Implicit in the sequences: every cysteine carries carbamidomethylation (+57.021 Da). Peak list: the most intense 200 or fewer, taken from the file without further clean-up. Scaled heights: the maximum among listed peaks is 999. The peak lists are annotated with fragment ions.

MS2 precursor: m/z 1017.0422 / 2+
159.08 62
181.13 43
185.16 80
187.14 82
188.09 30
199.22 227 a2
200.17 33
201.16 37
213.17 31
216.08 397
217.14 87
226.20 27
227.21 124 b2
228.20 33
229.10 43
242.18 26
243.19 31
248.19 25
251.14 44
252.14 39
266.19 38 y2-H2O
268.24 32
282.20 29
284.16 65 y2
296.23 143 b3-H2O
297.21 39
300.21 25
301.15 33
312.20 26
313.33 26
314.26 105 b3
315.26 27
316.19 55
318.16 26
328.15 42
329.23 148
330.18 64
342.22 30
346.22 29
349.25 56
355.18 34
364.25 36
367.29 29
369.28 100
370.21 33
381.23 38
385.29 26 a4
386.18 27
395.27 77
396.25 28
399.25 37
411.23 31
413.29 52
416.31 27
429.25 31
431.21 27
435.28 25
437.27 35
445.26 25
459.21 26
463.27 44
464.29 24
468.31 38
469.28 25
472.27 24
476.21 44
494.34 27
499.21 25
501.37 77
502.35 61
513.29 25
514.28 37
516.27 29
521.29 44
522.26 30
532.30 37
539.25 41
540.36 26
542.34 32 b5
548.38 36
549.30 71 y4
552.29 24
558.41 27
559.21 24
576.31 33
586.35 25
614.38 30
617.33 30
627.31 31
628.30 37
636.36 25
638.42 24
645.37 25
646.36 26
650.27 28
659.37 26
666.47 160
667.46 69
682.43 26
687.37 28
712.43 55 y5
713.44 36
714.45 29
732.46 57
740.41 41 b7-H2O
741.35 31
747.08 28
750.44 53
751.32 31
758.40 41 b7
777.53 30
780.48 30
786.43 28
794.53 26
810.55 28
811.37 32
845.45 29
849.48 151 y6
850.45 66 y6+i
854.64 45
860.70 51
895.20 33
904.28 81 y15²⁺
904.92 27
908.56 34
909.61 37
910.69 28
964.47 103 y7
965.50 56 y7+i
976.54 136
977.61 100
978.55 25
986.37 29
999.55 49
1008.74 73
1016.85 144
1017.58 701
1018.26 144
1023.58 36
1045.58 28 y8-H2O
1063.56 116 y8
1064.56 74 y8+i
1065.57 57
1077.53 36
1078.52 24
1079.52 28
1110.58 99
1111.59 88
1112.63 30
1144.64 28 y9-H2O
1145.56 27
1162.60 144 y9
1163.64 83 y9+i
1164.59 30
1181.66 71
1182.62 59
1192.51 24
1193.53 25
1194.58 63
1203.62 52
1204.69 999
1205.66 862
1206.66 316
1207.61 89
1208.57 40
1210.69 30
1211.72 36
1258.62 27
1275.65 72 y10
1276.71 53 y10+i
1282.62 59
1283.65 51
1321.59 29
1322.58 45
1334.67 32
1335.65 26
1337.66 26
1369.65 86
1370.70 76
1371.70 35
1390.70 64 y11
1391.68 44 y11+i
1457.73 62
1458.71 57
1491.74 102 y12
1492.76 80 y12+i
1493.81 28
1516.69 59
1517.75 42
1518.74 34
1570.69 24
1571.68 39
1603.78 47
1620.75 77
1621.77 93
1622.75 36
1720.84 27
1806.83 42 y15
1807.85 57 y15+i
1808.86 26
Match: LISVETDIVVDHYK(+8)EEK(+8) - 0.99
Monoisotopic mass: 2032.0699 Da
Share of listed intensity explained: 19%
Bond coverage: 12 of 16
Organism: Homo sapiens
Observed mass: 2032.070 Da

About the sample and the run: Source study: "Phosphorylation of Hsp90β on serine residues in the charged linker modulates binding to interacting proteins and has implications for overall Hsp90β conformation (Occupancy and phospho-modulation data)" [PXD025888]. This one is from Homo sapiens. Spectra from Orbitrap Fusion. MS2 resolution: low (0.5 m/z tolerance).